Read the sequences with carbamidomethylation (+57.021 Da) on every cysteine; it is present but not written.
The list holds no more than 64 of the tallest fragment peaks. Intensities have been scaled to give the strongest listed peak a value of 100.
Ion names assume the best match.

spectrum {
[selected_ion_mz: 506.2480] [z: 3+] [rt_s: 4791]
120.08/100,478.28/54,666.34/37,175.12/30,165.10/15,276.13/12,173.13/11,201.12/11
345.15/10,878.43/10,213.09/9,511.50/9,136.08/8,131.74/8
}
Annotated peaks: 175.12 is y1, 478.28 is y4, 666.34 is y6, 276.13 is b2, 345.15 is b3-18, 173.13 is internal SL-28, 201.12 is internal SL, 120.08 is Imm-F
Peptide: FQSLVEM[+15.9949]GMGFVR
Confidence in the match: strong, 90%
Modified residues: oxidation on M7 | Calculated monoisotopic mass: 1515.7214 Da | Mass error: +0.5 ppm | Intensity explained: 82% | Precursor neutral mass: 1515.722 Da

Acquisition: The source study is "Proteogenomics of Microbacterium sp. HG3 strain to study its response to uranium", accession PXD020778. Sample organism: Microbacterium sp. Conditions of this sample: strain: HG3. enzyme=trypsin. Recorded on Q Exactive HF.